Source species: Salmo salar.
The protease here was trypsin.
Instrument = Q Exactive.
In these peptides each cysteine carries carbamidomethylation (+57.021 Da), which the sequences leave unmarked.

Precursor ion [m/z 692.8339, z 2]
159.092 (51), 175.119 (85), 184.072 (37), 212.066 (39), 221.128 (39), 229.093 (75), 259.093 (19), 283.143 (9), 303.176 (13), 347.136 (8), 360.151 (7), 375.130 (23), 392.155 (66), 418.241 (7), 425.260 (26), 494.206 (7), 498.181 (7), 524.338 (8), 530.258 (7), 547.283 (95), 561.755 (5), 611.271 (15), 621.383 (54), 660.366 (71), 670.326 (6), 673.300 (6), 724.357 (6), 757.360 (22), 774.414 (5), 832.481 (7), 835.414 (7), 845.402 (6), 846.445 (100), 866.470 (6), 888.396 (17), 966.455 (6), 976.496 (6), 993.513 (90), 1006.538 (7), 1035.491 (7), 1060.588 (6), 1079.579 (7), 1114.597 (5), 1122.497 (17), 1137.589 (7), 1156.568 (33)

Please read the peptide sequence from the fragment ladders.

The 2+ precursor at m/z 692.8339 corresponds to a neutral mass of 1383.653 Da.

y ladder as read from the C-terminus, with water plus a proton (19.018) as the base:
y1 175.119: +156.101 = R
y? 547.283: +372.164 = possibly W + W
y? 660.366: +113.083 = L/I
y? 846.445: +186.079 = W
y? 993.513: +147.068 = F
y? 1156.568: +163.055 = Y
MH+ - last y ion: 228.09 = a gap that may be D + L/I, or E + V, or M + P, or N + N (this step gives no order)

b ions, from the N-terminus, starting at a proton (1.007):
b2 229.093: +228.086 = a gap that may be M + P, or N + N (this step gives no order)
b3 392.155: +163.062 = Y

What the steps support is [gap 228.086]YFWL[gap 372.164]R; they leave the rest open. Leu and Ile weigh the same, so both are written L.

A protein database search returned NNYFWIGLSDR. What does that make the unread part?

NN accounts for the 228.086 gap (calc. 228.086).
GLSD accounts for the 372.164 gap (calc. 372.164).
Total: 1383.657 Da calculated, 1383.653 Da from the precursor.

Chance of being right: 0.99
Fragment ions: y1 = 175.119, y5 = 547.283, y6 = 660.366, y7 = 846.445, y8 = 993.513, y9 = 1156.568, b2 = 229.093, b3 = 392.155, y3-17 = 360.151, y5-17 = 530.258, y8-17 = 976.496, b2-17 = 212.066, b3-17 = 375.130, imm(W) = 159.092